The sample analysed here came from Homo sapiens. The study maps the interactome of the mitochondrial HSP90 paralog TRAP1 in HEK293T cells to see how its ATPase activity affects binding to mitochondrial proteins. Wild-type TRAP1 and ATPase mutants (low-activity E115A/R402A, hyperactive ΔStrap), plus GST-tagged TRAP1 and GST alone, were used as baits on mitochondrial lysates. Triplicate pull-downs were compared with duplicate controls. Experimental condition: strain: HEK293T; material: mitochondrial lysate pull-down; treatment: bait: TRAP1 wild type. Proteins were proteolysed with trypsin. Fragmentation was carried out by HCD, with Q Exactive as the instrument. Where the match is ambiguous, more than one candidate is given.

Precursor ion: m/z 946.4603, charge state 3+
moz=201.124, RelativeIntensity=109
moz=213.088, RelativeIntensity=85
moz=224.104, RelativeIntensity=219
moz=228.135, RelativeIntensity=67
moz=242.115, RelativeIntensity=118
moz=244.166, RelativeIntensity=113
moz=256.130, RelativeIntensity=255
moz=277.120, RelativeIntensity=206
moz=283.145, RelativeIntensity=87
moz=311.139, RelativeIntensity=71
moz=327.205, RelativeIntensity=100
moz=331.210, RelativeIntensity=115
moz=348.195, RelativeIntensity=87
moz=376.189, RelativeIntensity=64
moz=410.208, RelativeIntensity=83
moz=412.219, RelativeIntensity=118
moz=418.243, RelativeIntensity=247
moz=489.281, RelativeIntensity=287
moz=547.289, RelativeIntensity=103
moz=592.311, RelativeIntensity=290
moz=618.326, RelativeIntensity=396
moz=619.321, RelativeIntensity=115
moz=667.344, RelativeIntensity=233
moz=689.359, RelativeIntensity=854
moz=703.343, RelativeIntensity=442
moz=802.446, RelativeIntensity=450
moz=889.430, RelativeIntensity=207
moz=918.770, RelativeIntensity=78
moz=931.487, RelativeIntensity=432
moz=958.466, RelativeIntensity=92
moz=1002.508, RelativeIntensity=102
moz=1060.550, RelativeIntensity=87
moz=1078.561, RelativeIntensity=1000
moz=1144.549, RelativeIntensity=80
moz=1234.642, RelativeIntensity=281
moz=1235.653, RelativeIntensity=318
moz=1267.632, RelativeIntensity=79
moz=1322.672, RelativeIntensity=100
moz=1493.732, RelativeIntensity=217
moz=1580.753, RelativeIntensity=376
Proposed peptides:
1. [Delta:H(2)C(2)]-SAAPGSLGYQWLSDGSGVFEIAEASGVR: leaning
Fragment ions:
y3: 331.210
y4: 418.243
y5: 489.281
y6: 618.326
y7: 689.359
y8: 802.446
y9: 931.487
y10: 1078.561
y12: 1234.642
y15: 1493.732
y16: 1580.753
b3: 256.130
b5: 410.208
b8: 667.344
b10: 958.466
b11: 1144.549
y10-H2O: 1060.550
b7-H2O: 592.311
a3: 228.135
internal-SL: 201.124
internal-PGS-H2O: 224.104
internal-PGS: 242.115
internal-FE: 277.120
internal-VFE: 376.189
internal-PGSLG: 412.219
y12 iso1: 1235.653